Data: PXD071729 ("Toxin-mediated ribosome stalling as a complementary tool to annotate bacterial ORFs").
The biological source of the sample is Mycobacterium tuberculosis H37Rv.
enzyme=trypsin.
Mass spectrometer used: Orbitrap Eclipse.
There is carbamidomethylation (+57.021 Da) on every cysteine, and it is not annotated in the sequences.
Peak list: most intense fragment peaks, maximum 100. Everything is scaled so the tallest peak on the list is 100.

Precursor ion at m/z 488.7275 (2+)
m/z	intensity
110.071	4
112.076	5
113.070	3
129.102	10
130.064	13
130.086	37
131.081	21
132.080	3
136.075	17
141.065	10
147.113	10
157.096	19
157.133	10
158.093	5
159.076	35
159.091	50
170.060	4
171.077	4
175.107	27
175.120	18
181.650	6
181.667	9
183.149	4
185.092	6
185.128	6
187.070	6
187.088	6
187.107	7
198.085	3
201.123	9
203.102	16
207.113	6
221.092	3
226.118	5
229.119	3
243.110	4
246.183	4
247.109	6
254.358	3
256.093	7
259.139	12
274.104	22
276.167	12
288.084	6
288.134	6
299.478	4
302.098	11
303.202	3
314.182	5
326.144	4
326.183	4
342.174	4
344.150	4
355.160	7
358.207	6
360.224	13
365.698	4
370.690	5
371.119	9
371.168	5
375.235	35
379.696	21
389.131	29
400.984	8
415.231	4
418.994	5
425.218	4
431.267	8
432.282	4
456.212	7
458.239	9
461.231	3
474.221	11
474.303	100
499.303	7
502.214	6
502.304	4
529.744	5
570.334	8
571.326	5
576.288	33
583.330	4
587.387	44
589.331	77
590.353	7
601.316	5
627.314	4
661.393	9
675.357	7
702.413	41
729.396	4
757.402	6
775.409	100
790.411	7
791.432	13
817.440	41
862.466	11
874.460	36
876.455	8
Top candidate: ADDVGGTWR
Probability correct: 85%
Other candidates: another sequence or form (confidence 15%)
Calculated monoisotopic mass: 975.4410 Da
Precursor mass error: -0.6 ppm
Cleavages seen: 4 of 8
Neutral mass: 975.440 Da
Fragment matches:
y1-NH3 158.093
a2 159.076
imm. W 159.091
y1 175.120
b2 187.070
a3 274.104
b3 302.098
y5 576.288
y6 675.357
Probably mixed in: TGDDIVVTR (2+, m/z 488.26): y2 276.167, y3 375.235, b4 389.131, y4 474.303, b5 502.214, y5 587.387, y6 702.413, y7 817.440, y8 874.460